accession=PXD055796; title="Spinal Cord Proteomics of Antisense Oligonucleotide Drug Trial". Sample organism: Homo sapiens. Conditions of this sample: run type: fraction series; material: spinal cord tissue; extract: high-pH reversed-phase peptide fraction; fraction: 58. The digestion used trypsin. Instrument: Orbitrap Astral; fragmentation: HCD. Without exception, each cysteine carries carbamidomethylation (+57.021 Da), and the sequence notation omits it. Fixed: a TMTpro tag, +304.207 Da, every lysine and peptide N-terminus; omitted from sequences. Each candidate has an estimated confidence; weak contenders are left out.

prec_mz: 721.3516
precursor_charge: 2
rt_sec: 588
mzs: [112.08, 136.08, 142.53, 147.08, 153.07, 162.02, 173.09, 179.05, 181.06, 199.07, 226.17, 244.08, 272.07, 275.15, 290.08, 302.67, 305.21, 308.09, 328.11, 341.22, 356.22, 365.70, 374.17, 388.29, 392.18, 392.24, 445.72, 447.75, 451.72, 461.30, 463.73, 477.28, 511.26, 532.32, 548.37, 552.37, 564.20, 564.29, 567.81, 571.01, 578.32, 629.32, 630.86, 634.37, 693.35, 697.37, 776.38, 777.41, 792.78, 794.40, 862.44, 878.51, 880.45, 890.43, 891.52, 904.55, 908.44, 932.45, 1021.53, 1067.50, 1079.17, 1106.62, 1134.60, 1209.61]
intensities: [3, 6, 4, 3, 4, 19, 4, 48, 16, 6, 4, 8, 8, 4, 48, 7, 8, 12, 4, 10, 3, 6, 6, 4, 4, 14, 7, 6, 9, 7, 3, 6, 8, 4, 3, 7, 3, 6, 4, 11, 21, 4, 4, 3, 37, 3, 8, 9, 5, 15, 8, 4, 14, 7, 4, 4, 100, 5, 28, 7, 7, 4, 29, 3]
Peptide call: SWDTNLIEC
ID confidence: 99%
Other candidates: none found
Modifications: only the fixed ones; Molecular formula: C56[13C]7H97N13[15N]2O21S; Intensity explained: 59%; Cleavages seen: 8 of 8; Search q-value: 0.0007; From protein: Microtubule-associated protein 1B (MAP1B, P46821); Residues: 65-73; Species: Homo sapiens; Neutral mass: 1440.689 Da; Specificity: one end was not made by the enzyme; Stretches of unproven order: none
Ions assigned: 179.05 is y1, 290.08 is y2-H2O, 305.21 is intact tag, 308.09 is y2, 341.22 is internal NLI, 392.24 is b1, 578.32 is b2, 693.35 is b3, 776.38 is b4-H2O, 794.40 is b4, 880.45 is a5, 890.43 is b5-H2O, 908.44 is b5, 1021.53 is b6, 1106.62 is a7, 1134.60 is b7